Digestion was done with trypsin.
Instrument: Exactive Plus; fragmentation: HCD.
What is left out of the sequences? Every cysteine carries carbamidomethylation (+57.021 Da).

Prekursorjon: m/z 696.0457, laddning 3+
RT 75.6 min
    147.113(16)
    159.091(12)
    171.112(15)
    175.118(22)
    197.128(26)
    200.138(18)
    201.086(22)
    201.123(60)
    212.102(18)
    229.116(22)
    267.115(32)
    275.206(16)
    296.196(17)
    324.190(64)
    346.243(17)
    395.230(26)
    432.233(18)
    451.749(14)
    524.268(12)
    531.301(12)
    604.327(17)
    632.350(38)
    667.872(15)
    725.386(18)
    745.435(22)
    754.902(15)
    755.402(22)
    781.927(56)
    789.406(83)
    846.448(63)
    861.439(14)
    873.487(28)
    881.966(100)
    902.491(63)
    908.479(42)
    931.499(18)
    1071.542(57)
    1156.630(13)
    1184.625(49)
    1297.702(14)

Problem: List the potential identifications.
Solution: (pyro)-QIVAELDRYIIGQEEAKK
Match confidence: confident

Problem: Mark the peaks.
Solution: y15^2 = 881.966, y7 = 789.406, b3 = 324.190, y14^2 = 846.448, y8 = 902.491, LD-CO internal = 201.123, b9 = 1071.542, y13^2 = 781.927, b10 = 1184.625, b8 = 908.479, a2 = 197.128, b4 = 395.230, LD internal = 229.116, AE internal = 201.086, y12^2 = 725.386, y16^2 = 931.499, AK internal = 200.138, y3 = 346.243, a3 = 296.196, y5 = 604.327, y2 = 275.206, y1 = 147.113, VA internal = 171.112, y11^2 = 667.872, b11 = 1297.702, y8^2 = 451.749, a10 = 1156.630, b5 = 524.268

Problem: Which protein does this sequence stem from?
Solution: ATP-dependent protease ATPase subunit HslU (hslU, Q2RJP5), residues 7 to 24 (other genes whose proteins hold it: 1).

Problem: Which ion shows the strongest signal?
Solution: The peak at m/z 881.966 comes from y15^2, that is, the last 15 residues (AELDRYIIGQEEAKK), charge 2+.